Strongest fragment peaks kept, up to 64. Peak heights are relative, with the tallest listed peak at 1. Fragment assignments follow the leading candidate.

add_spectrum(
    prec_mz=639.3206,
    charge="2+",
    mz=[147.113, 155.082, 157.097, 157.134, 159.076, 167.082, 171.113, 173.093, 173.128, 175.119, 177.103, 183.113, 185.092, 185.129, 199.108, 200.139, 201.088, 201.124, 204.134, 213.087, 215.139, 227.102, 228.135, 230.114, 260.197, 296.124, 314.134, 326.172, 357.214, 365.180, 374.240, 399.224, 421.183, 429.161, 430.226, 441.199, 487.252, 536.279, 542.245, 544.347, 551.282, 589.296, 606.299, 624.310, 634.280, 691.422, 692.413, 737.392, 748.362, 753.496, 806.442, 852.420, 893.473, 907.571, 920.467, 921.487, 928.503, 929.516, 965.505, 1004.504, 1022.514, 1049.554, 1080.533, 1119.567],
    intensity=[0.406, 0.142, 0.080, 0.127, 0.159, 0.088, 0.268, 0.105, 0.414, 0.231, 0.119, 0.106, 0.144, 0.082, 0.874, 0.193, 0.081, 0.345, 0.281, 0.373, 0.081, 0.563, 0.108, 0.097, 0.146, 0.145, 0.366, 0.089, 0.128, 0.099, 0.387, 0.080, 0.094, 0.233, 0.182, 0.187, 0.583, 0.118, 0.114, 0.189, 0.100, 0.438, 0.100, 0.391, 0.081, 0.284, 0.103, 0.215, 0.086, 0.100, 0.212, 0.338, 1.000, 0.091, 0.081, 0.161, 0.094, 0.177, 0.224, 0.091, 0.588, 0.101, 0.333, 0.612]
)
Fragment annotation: 147.113 y1 +K | 260.197 y2 +L | 374.240 y3 +N | 544.347 y5 +GI | 806.442 y7 +DF | 893.473 y8 +S | 1022.514 y9 +E | 1119.567 y10 +P | 159.076 b2 +AS | 357.214 y3-NH3 | 1004.504 y9-H2O | 551.282 y10-H2O++ | 228.135 a3 | 296.124 internal SPE-H2O | 314.134 internal SPE | 429.161 internal PESD
Proposed peptide: ASPESDFGINLK, probability 0.99
Modified residues: none
Intensity explained: 33%
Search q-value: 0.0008
Protein match: Neuroblast differentiation-associated protein AHNAK (AHNAK, Q09666)
Position in protein: 5551-5562
Species: Homo sapiens

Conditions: The sample is from Homo sapiens. Recorded for this sample: material: cells; extract: streptavidin pull-down of biotinylated proteins. The enzyme used for digestion was trypsin. The data come from Q Exactive HF. Where isotope peaks gave a fragment's charge, it was converted to its singly charged m/z.